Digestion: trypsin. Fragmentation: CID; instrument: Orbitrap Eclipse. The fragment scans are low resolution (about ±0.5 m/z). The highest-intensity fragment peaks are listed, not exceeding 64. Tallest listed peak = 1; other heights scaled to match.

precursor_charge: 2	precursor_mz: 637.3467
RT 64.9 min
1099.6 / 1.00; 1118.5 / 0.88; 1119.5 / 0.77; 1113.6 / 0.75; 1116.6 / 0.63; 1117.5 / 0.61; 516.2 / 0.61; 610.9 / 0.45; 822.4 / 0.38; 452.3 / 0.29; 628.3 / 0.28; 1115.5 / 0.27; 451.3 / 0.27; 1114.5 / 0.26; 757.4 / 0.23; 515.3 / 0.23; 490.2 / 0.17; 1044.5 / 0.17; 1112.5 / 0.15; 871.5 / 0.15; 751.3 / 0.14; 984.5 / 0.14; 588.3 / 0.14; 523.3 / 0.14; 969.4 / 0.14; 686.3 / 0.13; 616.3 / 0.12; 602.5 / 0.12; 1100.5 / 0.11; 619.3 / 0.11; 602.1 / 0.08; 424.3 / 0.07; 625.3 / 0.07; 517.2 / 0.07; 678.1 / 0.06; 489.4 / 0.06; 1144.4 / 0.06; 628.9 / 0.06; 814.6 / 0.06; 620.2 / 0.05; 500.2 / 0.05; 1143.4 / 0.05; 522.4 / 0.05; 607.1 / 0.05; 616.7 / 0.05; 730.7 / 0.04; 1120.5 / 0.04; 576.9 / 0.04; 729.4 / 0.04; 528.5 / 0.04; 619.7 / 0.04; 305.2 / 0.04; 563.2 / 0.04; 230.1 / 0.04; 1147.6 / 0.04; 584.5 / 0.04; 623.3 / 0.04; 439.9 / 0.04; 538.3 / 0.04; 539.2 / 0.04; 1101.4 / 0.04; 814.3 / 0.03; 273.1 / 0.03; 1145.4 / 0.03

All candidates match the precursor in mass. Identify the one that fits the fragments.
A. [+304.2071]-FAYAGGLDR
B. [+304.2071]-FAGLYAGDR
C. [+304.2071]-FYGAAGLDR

Which one? A, [+304.2071]-FAYAGGLDR.

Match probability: 99%
Ion assignments: b8 (1099.6), y8 (822.4), b1 (452.3), precursor-H2O^2 (628.3), b4 (757.4), b6 (871.5), y7 (751.3), b7 (984.5), y6 (588.3), b2 (523.3), b3 (686.3), b8 M+1 (1100.5), a1 (424.3), y5-NH3 (500.2), a4 (729.4), b5 (814.3), y2-NH3 (273.1)